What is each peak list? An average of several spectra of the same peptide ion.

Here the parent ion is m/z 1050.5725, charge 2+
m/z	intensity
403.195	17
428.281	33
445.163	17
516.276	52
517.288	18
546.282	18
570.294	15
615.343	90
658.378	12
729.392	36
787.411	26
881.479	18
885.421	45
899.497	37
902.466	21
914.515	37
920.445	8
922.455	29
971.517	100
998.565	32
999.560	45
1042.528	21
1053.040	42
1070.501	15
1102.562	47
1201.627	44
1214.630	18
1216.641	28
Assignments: 428.281 is y4; 658.378 is y6; 914.515 is y10; 971.517 is y11; 1102.562 is y12; 1201.627 is y13; 403.195 is b4; 516.276 is b5; 615.343 is b6; 729.392 is b7; 899.497 is b9; 998.565 is b10; 881.479 is b9-18; 517.288 is b5 iso1
Top candidate: TMVALVNGLVMGGGAAMVAPLK
Confidence: 0.90
PTMs: none; Formula: C92H162N24O25S3; Intensity explained: 62%; Bonds covered: 10 of 21

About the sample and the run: Material from Zea mays was analysed. The fragmentation method was CID.